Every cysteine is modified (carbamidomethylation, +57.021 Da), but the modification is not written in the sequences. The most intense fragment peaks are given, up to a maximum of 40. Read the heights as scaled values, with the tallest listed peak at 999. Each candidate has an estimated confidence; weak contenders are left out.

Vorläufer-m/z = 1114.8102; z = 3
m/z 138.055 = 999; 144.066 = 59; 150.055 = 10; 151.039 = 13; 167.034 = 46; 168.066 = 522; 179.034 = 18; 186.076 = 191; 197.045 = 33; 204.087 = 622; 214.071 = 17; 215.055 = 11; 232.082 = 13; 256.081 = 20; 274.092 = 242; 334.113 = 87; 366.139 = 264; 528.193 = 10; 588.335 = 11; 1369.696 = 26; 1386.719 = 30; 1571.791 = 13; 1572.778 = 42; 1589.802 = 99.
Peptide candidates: unassigned
Precursor neutral mass: 3341.409 Da

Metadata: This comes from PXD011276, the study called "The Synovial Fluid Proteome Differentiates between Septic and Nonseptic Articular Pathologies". Sample source (organism): Equus caballus. The study profiles the equine synovial fluid proteome to find protein markers that separate septic from non-septic joint disease, and osteoarthritis from osteochondrosis. Synovial fluid from clinically diagnosed horses and from healthy abattoir joints was compared by label-free quantitative proteomics. The runs here cover the healthy, osteoarthritis and osteochondrosis groups. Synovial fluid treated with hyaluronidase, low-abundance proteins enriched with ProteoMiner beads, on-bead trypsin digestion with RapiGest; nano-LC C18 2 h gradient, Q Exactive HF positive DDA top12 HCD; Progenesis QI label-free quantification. Recorded for this sample: material: synovial fluid; health: osteoarthritis; extract: ProteoMiner low-abundance protein enrichment, on-bead tryptic digest. The digesting enzyme was trypsin.